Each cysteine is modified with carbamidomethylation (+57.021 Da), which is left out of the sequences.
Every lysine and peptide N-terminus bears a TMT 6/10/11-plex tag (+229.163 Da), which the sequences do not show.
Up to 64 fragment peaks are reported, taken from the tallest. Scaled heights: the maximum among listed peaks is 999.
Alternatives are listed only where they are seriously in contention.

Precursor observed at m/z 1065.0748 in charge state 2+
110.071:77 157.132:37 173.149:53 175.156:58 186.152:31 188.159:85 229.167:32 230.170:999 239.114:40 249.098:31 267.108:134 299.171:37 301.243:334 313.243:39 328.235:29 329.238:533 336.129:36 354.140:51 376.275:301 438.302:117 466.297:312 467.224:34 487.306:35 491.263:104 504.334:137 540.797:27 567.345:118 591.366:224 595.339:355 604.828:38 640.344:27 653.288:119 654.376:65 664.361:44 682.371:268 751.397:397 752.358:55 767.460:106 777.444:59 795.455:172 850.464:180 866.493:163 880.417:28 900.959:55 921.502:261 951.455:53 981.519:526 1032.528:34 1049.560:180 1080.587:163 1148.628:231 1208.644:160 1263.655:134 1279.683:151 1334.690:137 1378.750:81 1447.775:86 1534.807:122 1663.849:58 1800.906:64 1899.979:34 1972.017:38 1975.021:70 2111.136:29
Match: VHESLADVQAVCSQK 0.99
Modifications: only the fixed ones
Chemical formula: C85[13C]8H155N23[15N]2O29S
Precursor error: -0.1 ppm
Backbone bonds with an ion: 14 of 14
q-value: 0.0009
From protein: Ribonuclease pancreatic (RNASE1, P61823)
Organism: Bos taurus
Cleavage: one end was not made by the enzyme
Peaks accounted for: 110.071 [imm(H)] | 230.170 [intact tag] | 239.114 [int. HE-CO] | 249.098 [int. HE-H2O] | 267.108 [int. HE] | 299.171 [int. VQA] | 301.243 [a1] | 329.238 [b1] | 336.129 [int. HES-H2O] | 354.140 [int. HES] | 376.275 [y1] | 438.302 [a2] | 466.297 [b2] | 467.224 [int. HESL] | 487.306 [y2-NH3] | 491.263 [b7++] | 504.334 [y2] | 540.797 [b8++] | 567.345 [a3] | 591.366 [y3] | 595.339 [b3] | 604.828 [b9++] | 640.344 [b10++] | 654.376 [a4] | 664.361 [b4-H2O] | 682.371 [b4] | 751.397 [y4] | 767.460 [a5] | 777.444 [b5-H2O] | 795.455 [b5] | 850.464 [y5] | 866.493 [b6] | 900.959 [y14++] | 921.502 [y6] | 981.519 [b7] | 1032.528 [y7-NH3] | 1049.560 [y7] | 1080.587 [b8] | 1148.628 [y8] | 1208.644 [b9] | 1263.655 [y9] | 1279.683 [b10] | 1334.690 [y10] | 1378.750 [b11] | 1447.775 [y11] | 1534.807 [y12] | 1663.849 [y13] | 1800.906 [y14]

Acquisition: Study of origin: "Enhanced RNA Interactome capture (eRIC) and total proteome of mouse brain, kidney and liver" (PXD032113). Biological source: Mus musculus. Sample details: strain: C57BL/6J; genotype: wild type. Digested with trypsin. MS used: Orbitrap Fusion Lumos.